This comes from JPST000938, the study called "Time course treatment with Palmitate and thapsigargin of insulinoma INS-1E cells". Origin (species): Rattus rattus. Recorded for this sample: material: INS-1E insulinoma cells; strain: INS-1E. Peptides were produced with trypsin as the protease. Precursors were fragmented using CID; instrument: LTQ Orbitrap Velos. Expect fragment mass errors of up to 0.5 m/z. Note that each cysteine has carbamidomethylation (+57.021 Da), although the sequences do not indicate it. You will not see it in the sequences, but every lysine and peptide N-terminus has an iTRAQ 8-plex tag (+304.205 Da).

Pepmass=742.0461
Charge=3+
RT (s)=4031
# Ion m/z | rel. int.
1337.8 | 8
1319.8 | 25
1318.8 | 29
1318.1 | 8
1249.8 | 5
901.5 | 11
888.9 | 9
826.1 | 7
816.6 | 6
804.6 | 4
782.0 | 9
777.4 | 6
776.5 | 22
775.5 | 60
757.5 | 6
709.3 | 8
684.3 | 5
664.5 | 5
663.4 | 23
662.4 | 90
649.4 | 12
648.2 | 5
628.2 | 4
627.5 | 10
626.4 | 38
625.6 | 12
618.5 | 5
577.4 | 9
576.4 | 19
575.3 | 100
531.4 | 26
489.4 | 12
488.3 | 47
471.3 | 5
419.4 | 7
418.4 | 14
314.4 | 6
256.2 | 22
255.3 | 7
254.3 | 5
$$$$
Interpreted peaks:
ion	m/z
y4	488.3
y5 +S	575.3
y6 +S	662.4
y7 +L	775.5
b1 +L	418.4
b2 +L	531.4
b3 +S	618.5
b9	1249.8
b9++	625.6
b12++ +SIL	782.0
y4-NH3	471.3
y7-H2O	757.5
b10-H2O	1318.8
b13-H2O++	816.6
y4 iso1	489.4
y5 iso1	576.4
y6 iso1	663.4
y7 iso1	776.5
b10-H2O iso1	1319.8
Sequence: LLSSNEDDASILSSPTDR
Assignment confidence: almost certain
Calculated mass: 2223.1173 Da; Error: -0.4 ppm; Intensity explained: 73%; Cleavages seen: 8 of 17; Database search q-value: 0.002; Order not fixed by the main ion series: S4-A9, S10-I11, P15-R18